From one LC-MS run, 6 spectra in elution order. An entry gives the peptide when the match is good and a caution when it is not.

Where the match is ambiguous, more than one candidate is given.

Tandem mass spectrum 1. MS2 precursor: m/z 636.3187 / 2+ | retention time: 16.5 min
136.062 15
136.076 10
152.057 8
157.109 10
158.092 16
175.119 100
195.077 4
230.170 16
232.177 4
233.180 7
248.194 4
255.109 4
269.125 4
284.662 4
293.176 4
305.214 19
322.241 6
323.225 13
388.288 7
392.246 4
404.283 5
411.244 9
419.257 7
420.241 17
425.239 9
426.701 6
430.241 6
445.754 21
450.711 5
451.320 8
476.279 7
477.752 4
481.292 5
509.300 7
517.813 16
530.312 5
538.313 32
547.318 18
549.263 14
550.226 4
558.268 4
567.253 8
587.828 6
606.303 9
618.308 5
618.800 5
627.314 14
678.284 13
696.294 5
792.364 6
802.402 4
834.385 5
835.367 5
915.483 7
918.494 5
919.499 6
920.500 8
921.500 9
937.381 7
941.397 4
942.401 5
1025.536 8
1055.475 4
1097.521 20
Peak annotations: 175.119 -> y1 +R; 567.253 -> y4 +NYD; 696.294 -> y5 +E; 426.701 -> y6 2+ +R; 420.241 -> b1 +[TMTpro]-D; 1097.521 -> b6; 549.263 -> b6 2+; 157.109 -> y1-H2O; 158.092 -> y1-NH3; 550.226 -> y4-NH3; 678.284 -> y5-H2O; 834.385 -> y6-H2O; 835.367 -> y6-NH3; 802.402 -> b4-NH3; 392.246 -> a1; 627.314 -> p-H2O 2+; 136.076 -> Imm-Y; 305.214 -> whole tag
Putative peptide: [TMTpro]-DRENYDR
Match probability: 0.65
Other candidates: anything else, probability 0.35

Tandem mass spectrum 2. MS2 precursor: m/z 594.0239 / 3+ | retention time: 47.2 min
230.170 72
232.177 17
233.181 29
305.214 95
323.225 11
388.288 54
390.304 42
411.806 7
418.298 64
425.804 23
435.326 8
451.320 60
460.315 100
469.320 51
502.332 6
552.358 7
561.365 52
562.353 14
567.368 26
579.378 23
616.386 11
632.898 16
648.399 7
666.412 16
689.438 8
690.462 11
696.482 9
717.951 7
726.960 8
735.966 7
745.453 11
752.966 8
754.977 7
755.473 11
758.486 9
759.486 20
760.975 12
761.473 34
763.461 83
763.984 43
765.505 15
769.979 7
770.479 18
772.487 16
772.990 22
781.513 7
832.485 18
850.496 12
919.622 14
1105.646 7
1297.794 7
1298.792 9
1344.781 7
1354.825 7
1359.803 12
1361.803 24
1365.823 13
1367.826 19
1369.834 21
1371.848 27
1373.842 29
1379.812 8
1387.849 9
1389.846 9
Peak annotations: 451.320 -> y1 +K[TMTpro]; 666.412 -> y3 +NT; 763.461 -> y4 +P; 418.298 -> b1 +[TMTpro]-L; 425.804 -> b2 2+ +K[TMTpro]; 648.399 -> y3-H2O; 745.453 -> y4-H2O; 832.485 -> y5-H3PO4; 632.898 -> y6-H3PO4 2+; 919.622 -> b3-H3PO4; 460.315 -> b3-H3PO4 2+; 616.386 -> b6-H3PO4 2+; 390.304 -> a1; 561.365 -> p-H3PO4 3+; 305.214 -> whole tag
Putative peptide: [TMTpro]-LK[TMTpro]S[Phospho]PNTK[TMTpro]
Match probability: 0.98
Other candidates: none found
Modified residues: a TMTpro tag on the N-terminus, a TMTpro tag on K2, phosphorylation on S3 and a TMTpro tag on K7; Backbone bonds with an ion: 5 of 6; Source protein: Coiled-coil domain containing 116 (Ccdc116, A0A338P7I8)

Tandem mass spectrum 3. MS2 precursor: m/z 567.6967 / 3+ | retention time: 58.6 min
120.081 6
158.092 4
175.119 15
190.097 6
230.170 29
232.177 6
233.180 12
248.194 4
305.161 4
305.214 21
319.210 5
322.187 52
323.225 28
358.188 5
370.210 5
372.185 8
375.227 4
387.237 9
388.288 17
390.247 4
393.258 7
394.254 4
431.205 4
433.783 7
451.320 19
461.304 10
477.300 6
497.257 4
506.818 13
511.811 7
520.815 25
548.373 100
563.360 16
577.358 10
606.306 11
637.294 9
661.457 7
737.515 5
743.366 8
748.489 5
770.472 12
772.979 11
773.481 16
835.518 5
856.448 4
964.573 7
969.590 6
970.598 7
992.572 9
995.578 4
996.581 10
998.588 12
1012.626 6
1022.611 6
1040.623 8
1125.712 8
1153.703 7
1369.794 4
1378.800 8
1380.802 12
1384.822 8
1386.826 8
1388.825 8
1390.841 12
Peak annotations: 451.320 -> y1 +K[TMTpro]; 548.373 -> y2 +P; 835.518 -> y5 +TSV; 964.573 -> y6 +E; 737.515 -> b1 +[TMTpro]-K[TMTpro]; 433.783 -> b2 2+ +E; 1153.703 -> b5 +TSV; 577.358 -> b5 2+; 1125.712 -> a5; 305.214 -> whole tag
Putative peptide: [TMTpro]-K[TMTpro]ETSVPK[TMTpro]
Match probability: 0.25
Other candidates: [TMTpro]-RIAFFTLPK[TMTpro], probability 0.10; anything else, probability 0.65
More than one sequence is compatible with the scan.

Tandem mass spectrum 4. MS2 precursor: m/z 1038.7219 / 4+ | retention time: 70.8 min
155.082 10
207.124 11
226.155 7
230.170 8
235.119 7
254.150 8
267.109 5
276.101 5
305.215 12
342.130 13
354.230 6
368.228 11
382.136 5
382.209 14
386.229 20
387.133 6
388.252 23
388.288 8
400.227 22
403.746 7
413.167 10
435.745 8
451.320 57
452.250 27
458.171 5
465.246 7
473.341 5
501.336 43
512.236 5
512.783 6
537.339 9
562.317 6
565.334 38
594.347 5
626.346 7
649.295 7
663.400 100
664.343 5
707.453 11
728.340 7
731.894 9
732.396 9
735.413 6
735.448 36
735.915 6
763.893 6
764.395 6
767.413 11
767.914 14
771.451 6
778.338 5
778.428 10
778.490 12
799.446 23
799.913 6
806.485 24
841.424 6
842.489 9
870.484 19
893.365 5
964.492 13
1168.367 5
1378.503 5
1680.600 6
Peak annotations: no assignments
Putative peptide: none found

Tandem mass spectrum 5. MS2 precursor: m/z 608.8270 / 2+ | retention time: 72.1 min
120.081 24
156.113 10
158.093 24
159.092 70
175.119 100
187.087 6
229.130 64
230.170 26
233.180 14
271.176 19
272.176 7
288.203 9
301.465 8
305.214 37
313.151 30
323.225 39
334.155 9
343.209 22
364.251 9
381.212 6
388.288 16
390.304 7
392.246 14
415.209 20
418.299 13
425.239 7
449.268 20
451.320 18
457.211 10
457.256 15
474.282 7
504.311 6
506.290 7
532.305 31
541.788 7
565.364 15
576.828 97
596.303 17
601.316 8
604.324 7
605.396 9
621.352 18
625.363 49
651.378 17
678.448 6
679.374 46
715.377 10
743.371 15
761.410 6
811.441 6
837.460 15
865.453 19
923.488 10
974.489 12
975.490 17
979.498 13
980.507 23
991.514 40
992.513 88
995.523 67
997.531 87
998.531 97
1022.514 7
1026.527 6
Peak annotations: 175.119 -> y1 +R; 288.203 -> y2 +L; 474.282 -> y3 +W; 621.352 -> y4 +F; 392.246 -> b1 +[TMTpro]-S; 449.268 -> b2 +G; 596.303 -> b3 +M[Oxidation]; 743.371 -> b4 +F; 158.093 -> y1-NH3; 271.176 -> y2-NH3; 457.256 -> y3-NH3; 604.324 -> y4-NH3; 761.410 -> y6-CH4SO; 532.305 -> b3-CH4SO; 679.374 -> b4-CH4SO; 865.453 -> b5-CH4SO; 364.251 -> a1; 715.377 -> a4; 576.828 -> p-CH4SO 2+; 120.081 -> Imm-F; 159.092 -> Imm-W; 305.214 -> whole tag
Putative peptide: [TMTpro]-SGM[Oxidation]FWLR
Match probability: 0.90
Other candidates: none found
Modified residues: a TMTpro tag on the N-terminus and oxidation on M3; Backbone bonds with an ion: 6 of 6; Source protein: Cytochrome b-c1 complex subunit 1, mitochondrial (Uqcrc1, Q9CZ13)

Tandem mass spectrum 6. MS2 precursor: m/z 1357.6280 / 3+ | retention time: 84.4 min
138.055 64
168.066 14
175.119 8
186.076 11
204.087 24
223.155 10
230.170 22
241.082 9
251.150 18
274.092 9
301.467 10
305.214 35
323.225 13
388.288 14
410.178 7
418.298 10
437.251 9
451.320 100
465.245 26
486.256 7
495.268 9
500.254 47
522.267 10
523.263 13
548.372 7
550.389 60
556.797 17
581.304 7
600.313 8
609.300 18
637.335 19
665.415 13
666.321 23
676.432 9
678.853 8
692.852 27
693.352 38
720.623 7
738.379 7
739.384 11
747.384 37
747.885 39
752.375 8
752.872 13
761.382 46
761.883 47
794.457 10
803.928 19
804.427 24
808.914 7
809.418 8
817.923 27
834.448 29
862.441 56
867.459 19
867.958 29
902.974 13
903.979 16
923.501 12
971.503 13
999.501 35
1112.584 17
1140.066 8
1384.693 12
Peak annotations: no assignments
Putative peptide: unidentified

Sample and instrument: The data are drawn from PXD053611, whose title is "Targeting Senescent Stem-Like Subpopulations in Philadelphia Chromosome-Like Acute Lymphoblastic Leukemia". The sample is from Mus musculus. The study looks for mechanisms of therapeutic escape in CRLF2-rearranged Ph-like acute lymphoblastic leukemia patient-derived xenografts treated in vivo with the JAK inhibitor ruxolitinib. Leukemia cells harvested at five treatment timepoints from two xenograft models were combined in one TMT16 phosphoproteomics pool. The pool was fractionated, and each run is one fraction. Conditions of this sample: run type: fraction series; material: leukemia cells from xenograft; health: CRLF2-rearranged Ph-like B-cell acute lymphoblastic leukemia; treatment: ruxolitinib in vivo; extract: TiO2 phosphopeptide enrichment; mixed channels: ruxolitinib 0, 3, 7, 28, 56 days in two xenograft models; fraction: 17. The protein sample was treated with trypsin for digestion. Data were collected with HCD fragmentation on Q Exactive HF.